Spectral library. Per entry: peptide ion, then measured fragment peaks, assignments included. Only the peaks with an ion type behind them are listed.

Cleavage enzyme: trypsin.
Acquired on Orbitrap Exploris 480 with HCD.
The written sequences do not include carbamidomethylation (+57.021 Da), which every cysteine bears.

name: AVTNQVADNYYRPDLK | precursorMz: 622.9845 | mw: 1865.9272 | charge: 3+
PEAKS
peak_mz 129.1007 | relInt 18 | id y1-H2O
peak_mz 130.0847 | relInt 11 | id y1-NH3
peak_mz 136.0737 | relInt 6 | id Imm-Y
peak_mz 143.1161 | relInt 100 | id a2
peak_mz 147.1110 | relInt 27 | id y1
peak_mz 171.1108 | relInt 48 | id b2
peak_mz 173.1264 | relInt 4 | id internal VT-CO
peak_mz 183.1105 | relInt 6 | id internal VT-H2O
peak_mz 200.1369 | relInt 9 | id internal QV-CO
peak_mz 201.1202 | relInt 4 | id internal VT
peak_mz 216.0948 | relInt 24 | id internal TN
peak_mz 228.1313 | relInt 8 | id internal QV
peak_mz 242.1828 | relInt 7 | id y2-H2O
peak_mz 243.1062 | relInt 19 | id internal NQ
peak_mz 260.1934 | relInt 56 | id y2
peak_mz 272.1560 | relInt 6 | id b3
peak_mz 326.1417 | relInt 5 | id internal TNQ-H2O
peak_mz 342.1734 | relInt 7 | id internal NQV
peak_mz 344.1525 | relInt 24 | id internal TNQ
peak_mz 369.1811 | relInt 4 | id internal RPD
peak_mz 386.1984 | relInt 4 | id b4
peak_mz 443.2212 | relInt 4 | id internal VTNQ
peak_mz 472.2687 | relInt 11 | id y4
peak_mz 514.2537 | relInt 7 | id b5
peak_mz 532.2448 | relInt 4 | id internal YRPD
peak_mz 534.7708 | relInt 8 | id y8²⁺
peak_mz 592.2842 | relInt 5 | id y9²⁺
peak_mz 627.8016 | relInt 26 | id y10²⁺
peak_mz 677.3348 | relInt 12 | id y11²⁺
peak_mz 732.3589 | relInt 6 | id y12-H2O²⁺
peak_mz 732.8558 | relInt 16 | id y12-NH3²⁺
peak_mz 773.4207 | relInt 4 | id y6-H2O
peak_mz 791.4262 | relInt 15 | id y6
peak_mz 848.9142 | relInt 4 | id y14²⁺
peak_mz 954.4904 | relInt 9 | id y7
peak_mz 1068.5331 | relInt 13 | id y8
peak_mz 1183.5649 | relInt 17 | id y9
peak_mz 1254.5959 | relInt 39 | id y10
peak_mz 1353.6653 | relInt 12 | id y11
Match confidence: firm, 99%

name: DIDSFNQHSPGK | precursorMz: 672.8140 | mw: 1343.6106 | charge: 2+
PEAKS
peak_mz 129.1008 | relInt 9 | id y1-H2O
peak_mz 201.1209 | relInt 100 | id a2
peak_mz 204.1320 | relInt 12 | id y2
peak_mz 229.1158 | relInt 25 | id b2
peak_mz 301.1828 | relInt 39 | id y3
peak_mz 344.1402 | relInt 13 | id b3
peak_mz 388.2148 | relInt 16 | id y4
peak_mz 767.3699 | relInt 14 | id y7
peak_mz 1116.5022 | relInt 11 | id y10
Match confidence: firm, 99%

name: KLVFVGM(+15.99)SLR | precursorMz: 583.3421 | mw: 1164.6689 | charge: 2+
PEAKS
peak_mz 120.0795 | relInt 9 | id Imm-F
peak_mz 175.1161 | relInt 12 | id y1
peak_mz 224.1720 | relInt 11 | id b2-H2O
peak_mz 225.1569 | relInt 21 | id b2-NH3
peak_mz 242.1818 | relInt 16 | id b2
peak_mz 313.2554 | relInt 12 | id a3
peak_mz 323.2411 | relInt 21 | id b3-H2O
peak_mz 341.2500 | relInt 24 | id b3
peak_mz 515.2842 | relInt 39 | id y5-CH4SO
peak_mz 551.3340 | relInt 20 | id precursor-CH4SO²⁺
peak_mz 579.2829 | relInt 34 | id y5
peak_mz 587.3801 | relInt 12 | id b5
peak_mz 614.3538 | relInt 27 | id y6-CH4SO
peak_mz 678.3549 | relInt 29 | id y6
peak_mz 761.4224 | relInt 84 | id y7-CH4SO
peak_mz 825.4198 | relInt 70 | id y7
peak_mz 860.4869 | relInt 100 | id y8-CH4SO
peak_mz 924.4808 | relInt 75 | id y8
peak_mz 973.5731 | relInt 51 | id y9-CH4SO
peak_mz 1037.5635 | relInt 27 | id y9
Match confidence: firm, 99%